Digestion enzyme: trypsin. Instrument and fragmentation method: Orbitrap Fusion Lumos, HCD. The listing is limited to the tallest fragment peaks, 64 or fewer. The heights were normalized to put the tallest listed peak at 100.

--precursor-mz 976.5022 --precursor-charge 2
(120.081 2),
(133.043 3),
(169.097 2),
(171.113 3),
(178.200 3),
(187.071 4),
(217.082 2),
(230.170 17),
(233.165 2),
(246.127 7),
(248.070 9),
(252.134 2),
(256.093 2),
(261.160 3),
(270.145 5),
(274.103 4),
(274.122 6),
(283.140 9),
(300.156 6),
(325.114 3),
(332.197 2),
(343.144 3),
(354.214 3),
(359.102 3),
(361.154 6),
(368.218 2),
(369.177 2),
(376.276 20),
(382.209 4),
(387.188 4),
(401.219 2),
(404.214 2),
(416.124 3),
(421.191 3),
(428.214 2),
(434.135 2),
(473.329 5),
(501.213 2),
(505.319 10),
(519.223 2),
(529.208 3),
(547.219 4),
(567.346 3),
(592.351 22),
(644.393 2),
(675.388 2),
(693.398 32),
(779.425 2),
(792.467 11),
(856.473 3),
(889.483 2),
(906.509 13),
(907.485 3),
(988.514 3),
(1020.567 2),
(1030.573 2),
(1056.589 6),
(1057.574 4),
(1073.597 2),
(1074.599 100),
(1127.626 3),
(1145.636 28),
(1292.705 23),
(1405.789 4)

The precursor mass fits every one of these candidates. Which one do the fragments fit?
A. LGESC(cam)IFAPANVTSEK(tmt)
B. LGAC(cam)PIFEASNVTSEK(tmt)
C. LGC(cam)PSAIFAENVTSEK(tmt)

A; LGESC(cam)IFAPANVTSEK(tmt). Ion types: b and y; matched: 14 for A, 7 for B and 7 for C.

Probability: 99%
Assigned peaks: 120.081 (immonium F), 133.043 (immonium C(cam)), 169.097 (AP internal), 171.113 (b2), 187.071 (GE internal), 217.082 (ES internal), 230.170 (intact tag), 233.165 (IF-28 internal), 246.127 (C(cam)I-28 internal), 248.070 (SC(cam) internal), 256.093 (GES-18 internal), 261.160 (IF internal), 274.103 (GES internal), 274.122 (C(cam)I internal), 283.140 (PAN internal), 300.156 (b3), 332.197 (IFA internal), 343.144 (SC(cam)I-18 internal), 361.154 (SC(cam)I internal), 369.177 (b4-18), 376.276 (y1), 382.209 (PANV internal), 387.188 (b4), 421.191 (C(cam)IF internal), 434.135 (GESC(cam) internal), 505.319 (y2), 519.223 (a5), 529.208 (b5-18), 547.219 (b5), 592.351 (y3), 675.388 (y4-18), 693.398 (y4), 792.467 (y5), 889.483 (y6-17), 906.509 (y6), 1056.589 (y8-18), 1057.574 (y8-17), 1074.599 (y8), 1127.626 (y9-18), 1145.636 (y9), 1292.705 (y10), 1405.789 (y11)